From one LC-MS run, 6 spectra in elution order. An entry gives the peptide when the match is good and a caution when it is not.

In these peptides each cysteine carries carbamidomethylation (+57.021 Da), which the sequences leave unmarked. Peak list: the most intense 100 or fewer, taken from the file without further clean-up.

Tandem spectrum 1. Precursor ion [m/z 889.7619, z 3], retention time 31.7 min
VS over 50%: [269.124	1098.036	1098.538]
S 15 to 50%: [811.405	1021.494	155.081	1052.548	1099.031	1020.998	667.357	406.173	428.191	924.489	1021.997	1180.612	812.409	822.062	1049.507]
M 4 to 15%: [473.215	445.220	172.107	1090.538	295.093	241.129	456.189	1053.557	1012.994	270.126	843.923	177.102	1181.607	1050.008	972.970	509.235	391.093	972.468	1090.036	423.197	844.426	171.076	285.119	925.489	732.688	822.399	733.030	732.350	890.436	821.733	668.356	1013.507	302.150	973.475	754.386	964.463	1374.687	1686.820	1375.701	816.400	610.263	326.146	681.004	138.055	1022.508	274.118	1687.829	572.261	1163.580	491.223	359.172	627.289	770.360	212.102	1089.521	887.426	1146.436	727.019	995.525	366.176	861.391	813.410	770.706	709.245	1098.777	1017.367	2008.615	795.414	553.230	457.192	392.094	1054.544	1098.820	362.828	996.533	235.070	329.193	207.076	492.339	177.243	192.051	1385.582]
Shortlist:
* GFPGNPGPP[+15.9949]GSP[+15.9949]GAAGHQGAIGSP[+15.9949]GPAGPR	leaning, 70%
Interpreted peaks: 329.193 -> y3 | 667.357 -> y7 | 754.386 -> y8 | 811.405 -> y9 | 924.489 -> y10 | 995.525 -> y11 | 1052.548 -> y12 | 1180.612 -> y13 | 1374.687 -> y15 | 1686.820 -> y19 | 843.923 -> y19^2 | 887.426 -> y20^2 | 972.468 -> y22^2 | 1020.998 -> y23^2 | 1049.507 -> y24^2 | 1098.036 -> y25^2 | 821.733 -> y28^3 | 302.150 -> b3 | 359.172 -> b4 | 473.215 -> b5 | 627.289 -> b7 | 1163.580 -> y13-17 | 1089.521 -> y25-17^2 | 456.189 -> b5-17 | 610.263 -> b7-17 | 177.102 -> a2 | 445.220 -> a5 | 269.124 -> int(PGN) | 326.146 -> int(GNPG) | 366.176 -> int(PGNP) | 423.197 -> int(PGNPG) | 509.235 -> int(PGPP[+15.9949]GS) | 270.126 -> int(PGN)+i | 457.192 -> b5-17+i | 668.356 -> y7+i | 812.409 -> y9+i | 813.410 -> y9+2i | 822.062 -> y28^3+i | 822.399 -> y28^3+2i | 844.426 -> y19^2+i | 925.489 -> y10+i | 972.970 -> y22^2+i | 973.475 -> y22^2+2i | 996.533 -> y11+i | 1021.494 -> y23^2+i | 1021.997 -> y23^2+2i | 1022.508 -> y23^2+3i | 1050.008 -> y24^2+i | 1053.557 -> y12+i | 1098.538 -> y25^2+i | 1099.031 -> y25^2+2i | 1181.607 -> y13+i | 1375.701 -> y15+i | 1687.829 -> y19+i

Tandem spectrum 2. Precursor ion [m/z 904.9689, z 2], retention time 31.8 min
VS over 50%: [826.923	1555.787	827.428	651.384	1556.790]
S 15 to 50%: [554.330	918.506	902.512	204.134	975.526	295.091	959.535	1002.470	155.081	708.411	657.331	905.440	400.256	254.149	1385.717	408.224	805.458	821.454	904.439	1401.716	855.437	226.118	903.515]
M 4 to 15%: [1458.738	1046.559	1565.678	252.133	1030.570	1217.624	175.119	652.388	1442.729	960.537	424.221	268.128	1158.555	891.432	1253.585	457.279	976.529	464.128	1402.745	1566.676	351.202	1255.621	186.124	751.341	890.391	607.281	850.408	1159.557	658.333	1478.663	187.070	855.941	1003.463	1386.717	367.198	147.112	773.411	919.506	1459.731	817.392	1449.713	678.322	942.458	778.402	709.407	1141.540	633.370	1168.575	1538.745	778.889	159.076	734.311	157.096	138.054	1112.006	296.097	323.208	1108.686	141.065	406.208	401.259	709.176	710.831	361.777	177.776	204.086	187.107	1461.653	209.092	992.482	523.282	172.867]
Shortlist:
* VGPPGPSGNAGPP[+15.9949]GPPGPVGK	leaning, 70%
* VGPPGPSGNAGP[+15.9949]PGPPGPVGK	doubtful, 5%
These differ only in where the modification sits.
Interpreted peaks under the best match: 147.112 -> y1 | 204.134 -> y2 | 400.256 -> y4 | 457.279 -> y5 | 554.330 -> y6 | 651.384 -> y7 | 708.411 -> y8 | 821.454 -> y9 | 918.506 -> y10 | 975.526 -> y11 | 1046.559 -> y12 | 1217.624 -> y14 | 1401.716 -> y16 | 1458.738 -> y17 | 1555.787 -> y18 | 778.402 -> y18^2 | 826.923 -> y19^2 | 855.437 -> y20^2 | 157.096 -> b2 | 254.149 -> b3 | 351.202 -> b4 | 408.224 -> b5 | 891.432 -> b11 | 1158.555 -> b14 | 1255.621 -> b15 | 186.124 -> y2-18 | 187.107 -> y2-17 | 1538.745 -> y18-17 | 817.392 -> b10-17 | 1141.540 -> b14-17 | 323.208 -> a4 | 155.081 -> int(GP) | 226.118 -> int(AGP) | 252.133 -> int(GPP) | 268.128 -> int(GPP[+15.9949]) | 401.259 -> y4+i | 652.388 -> y7+i | 827.428 -> y19^2+i | 855.941 -> y20^2+i | 919.506 -> y10+i | 976.529 -> y11+i | 1159.557 -> b14+i | 1459.731 -> y17+i | 1556.790 -> y18+i

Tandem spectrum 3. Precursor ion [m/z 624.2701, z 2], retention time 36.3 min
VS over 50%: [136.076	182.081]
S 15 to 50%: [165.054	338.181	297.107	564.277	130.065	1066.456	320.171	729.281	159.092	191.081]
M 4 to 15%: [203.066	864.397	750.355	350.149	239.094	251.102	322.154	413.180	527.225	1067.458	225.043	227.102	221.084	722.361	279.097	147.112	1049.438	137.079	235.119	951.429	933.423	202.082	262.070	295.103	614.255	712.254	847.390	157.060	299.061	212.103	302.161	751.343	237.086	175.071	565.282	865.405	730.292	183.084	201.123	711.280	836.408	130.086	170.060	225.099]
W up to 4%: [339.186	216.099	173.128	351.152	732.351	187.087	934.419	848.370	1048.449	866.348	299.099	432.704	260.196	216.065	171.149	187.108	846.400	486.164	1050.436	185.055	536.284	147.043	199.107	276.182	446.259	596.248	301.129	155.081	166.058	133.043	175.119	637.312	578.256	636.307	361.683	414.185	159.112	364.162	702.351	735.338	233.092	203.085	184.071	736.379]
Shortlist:
* LSHPEWNSDY	confident, 99%
Protein: Collagen alpha-2(I) chain (Col1a2, Q01149); Residues: 1174-1183; Protein's organism: Mus musculus
Interpreted peaks: 182.081 -> y1 | 297.107 -> y2 | 201.123 -> b2 | 338.181 -> b3 | 564.277 -> b5 | 750.355 -> b6 | 864.397 -> b7 | 432.704 -> b7^2 | 951.429 -> b8 | 1066.456 -> b9 | 279.097 -> y2-18 | 320.171 -> b3-18 | 732.351 -> b6-18 | 933.423 -> b8-18 | 1048.449 -> b9-18 | 1049.438 -> b9-17 | 173.128 -> a2 | 536.284 -> a5 | 722.361 -> a6 | 836.408 -> a7 | 175.071 -> int(SD-28) | 184.071 -> int(NS-18) | 185.055 -> int(SD-18) | 199.107 -> int(PE-28) | 202.082 -> int(NS) | 203.066 -> int(SD) | 225.099 -> int(SH) | 227.102 -> int(PE) | 235.119 -> int(HP) | 301.129 -> int(WN) | 364.162 -> int(HPE) | 413.180 -> int(PEW) | 527.225 -> int(PEWN) | 614.255 -> int(PEWNS) | 729.281 -> int(PEWNSD) | 136.076 -> Imm-Y | 159.092 -> Imm-W | 137.079 -> Imm-Y+i | 183.084 -> y1+i | 339.186 -> b3+i | 414.185 -> int(PEW)+i | 565.282 -> b5+i | 865.405 -> b7+i | 934.419 -> b8-18+i | 1050.436 -> b9-17+i | 1067.458 -> b9+i

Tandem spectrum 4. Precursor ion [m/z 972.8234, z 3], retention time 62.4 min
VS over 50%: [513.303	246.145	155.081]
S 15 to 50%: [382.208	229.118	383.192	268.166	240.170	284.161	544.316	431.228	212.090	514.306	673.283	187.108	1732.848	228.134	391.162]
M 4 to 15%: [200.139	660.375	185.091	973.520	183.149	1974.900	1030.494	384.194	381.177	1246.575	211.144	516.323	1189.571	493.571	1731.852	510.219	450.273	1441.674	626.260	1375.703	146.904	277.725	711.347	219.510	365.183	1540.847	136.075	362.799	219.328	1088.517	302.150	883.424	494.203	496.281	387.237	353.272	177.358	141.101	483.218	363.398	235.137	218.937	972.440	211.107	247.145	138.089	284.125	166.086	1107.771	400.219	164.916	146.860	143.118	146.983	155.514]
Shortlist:
* SPVFLYEDHTGKPGPEEYPLFPGINL	fairly confident, 90%
Protein: Collagen alpha-1(V) chain (Col5a1, O88207); Residues: 135-160; Protein's organism: Mus musculus
Interpreted peaks: 246.145 -> y2 | 513.303 -> y5 | 660.375 -> y6 | 185.091 -> b2 | 284.161 -> b3 | 431.228 -> b4 | 544.316 -> b5 | 1088.517 -> b9 | 1189.571 -> b10 | 1246.575 -> b11 | 228.134 -> y2-18 | 229.118 -> y2-17 | 496.281 -> y5-17 | 268.166 -> int(PGI) | 284.125 -> int(GPE) | 302.150 -> int(FPG) | 381.177 -> int(PGPE) | 382.208 -> int(PGIN) | 510.219 -> int(PGPEE) | 673.283 -> int(PGPEEY) | 136.075 -> Imm-Y | 247.145 -> y2+i | 514.306 -> y5+i

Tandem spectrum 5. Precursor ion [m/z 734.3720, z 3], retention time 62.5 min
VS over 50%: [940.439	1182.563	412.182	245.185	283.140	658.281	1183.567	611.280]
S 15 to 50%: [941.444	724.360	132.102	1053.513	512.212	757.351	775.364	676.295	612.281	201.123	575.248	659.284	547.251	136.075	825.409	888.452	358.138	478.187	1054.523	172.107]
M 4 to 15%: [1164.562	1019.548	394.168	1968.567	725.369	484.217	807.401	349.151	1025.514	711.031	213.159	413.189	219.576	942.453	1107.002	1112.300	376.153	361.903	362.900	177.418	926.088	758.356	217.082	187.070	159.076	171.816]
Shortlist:
* DATSHVLTDLEPGQEYTVLL	confident, 99%
Protein: Tenascin (Tnc, Q80YX1); Residues: 1034-1053; Protein's organism: Mus musculus
Interpreted peaks: 132.102 -> y1 | 245.185 -> y2 | 1019.548 -> y9 | 187.070 -> b2 | 512.212 -> b5 | 611.280 -> b6 | 724.360 -> b7 | 825.409 -> b8 | 940.439 -> b9 | 1053.513 -> b10 | 1182.563 -> b11 | 807.401 -> b8-18 | 1164.562 -> b11-18 | 159.076 -> a2 | 484.217 -> a5 | 201.123 -> int(TV) | 213.159 -> int(VL) | 217.082 -> int(TD) | 283.140 -> int(PGQ) | 412.182 -> int(EPGQ) | 575.248 -> int(PGQEY) | 676.295 -> int(PGQEYT) | 136.075 -> Imm-Y | 413.189 -> int(EPGQ)+i | 612.281 -> b6+i | 725.369 -> b7+i | 941.444 -> b9+i | 942.453 -> b9+2i | 1054.523 -> b10+i | 1183.567 -> b11+i

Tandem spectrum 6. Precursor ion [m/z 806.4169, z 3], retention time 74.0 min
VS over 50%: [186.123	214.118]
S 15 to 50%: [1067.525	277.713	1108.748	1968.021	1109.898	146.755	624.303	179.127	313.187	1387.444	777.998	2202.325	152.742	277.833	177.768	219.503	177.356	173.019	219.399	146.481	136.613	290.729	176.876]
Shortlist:
* NVVFSPYGVSSVLAMLQM[+15.9949]TTAGK via the M+1 peak	tentative, 55%
Interpreted peaks: 624.303 -> y6 | 1067.525 -> y10 | 214.118 -> b2 | 313.187 -> b3 | 186.123 -> a2

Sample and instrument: Species sampled: Mus musculus. The digesting enzyme was trypsin. Fragment spectra were generated by HCD and measured on Q Exactive.